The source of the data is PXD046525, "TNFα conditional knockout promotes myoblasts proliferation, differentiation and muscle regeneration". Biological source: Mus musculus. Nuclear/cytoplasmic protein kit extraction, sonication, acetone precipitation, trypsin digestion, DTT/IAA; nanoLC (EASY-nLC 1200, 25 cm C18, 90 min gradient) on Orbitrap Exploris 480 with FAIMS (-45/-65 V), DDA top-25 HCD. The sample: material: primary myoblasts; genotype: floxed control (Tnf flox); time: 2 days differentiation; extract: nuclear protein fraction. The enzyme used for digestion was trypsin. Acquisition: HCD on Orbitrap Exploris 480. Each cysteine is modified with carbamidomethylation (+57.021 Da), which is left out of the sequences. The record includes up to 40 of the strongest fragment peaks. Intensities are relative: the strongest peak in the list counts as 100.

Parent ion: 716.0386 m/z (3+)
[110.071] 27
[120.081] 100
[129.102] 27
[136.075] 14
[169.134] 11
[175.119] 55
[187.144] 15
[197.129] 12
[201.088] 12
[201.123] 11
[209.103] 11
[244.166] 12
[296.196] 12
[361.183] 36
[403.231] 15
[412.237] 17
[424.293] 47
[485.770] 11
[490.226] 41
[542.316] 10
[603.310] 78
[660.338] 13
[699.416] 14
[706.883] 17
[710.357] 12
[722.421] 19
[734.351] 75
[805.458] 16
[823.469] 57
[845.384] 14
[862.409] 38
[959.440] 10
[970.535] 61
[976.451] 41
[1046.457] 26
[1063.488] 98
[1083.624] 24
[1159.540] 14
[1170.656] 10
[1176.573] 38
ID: KPVVPSNTFLSNQMLEGER
Match confidence: very high
Monoisotopic mass: 2145.0888 Da
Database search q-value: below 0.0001
Observed mass: 2145.094 Da
Order not fixed by the main ion series: K1-V4, P5-N7, G17-E18
Ion assignments: 120.081 imm(F); 169.134 internal-PV-CO; 175.119 y1; 197.129 internal-PV; 201.123 internal-LS; 296.196 internal-PVV; 361.183 y3; 403.231 b8-H2O++; 412.237 b8++; 424.293 b4; 485.770 b9++; 490.226 y4; 542.316 b10++; 603.310 y5; 660.338 internal-PSNTFL; 706.883 b13++; 710.357 precursor-NH3+++; 722.421 b7; 734.351 y6; 805.458 b8-H2O; 823.469 b8; 845.384 y7-NH3; 862.409 y7; 970.535 b9; 976.451 y8; 1046.457 y9-NH3; 1063.488 y9; 1083.624 b10; 1159.540 y10-NH3; 1170.656 b11; 1176.573 y10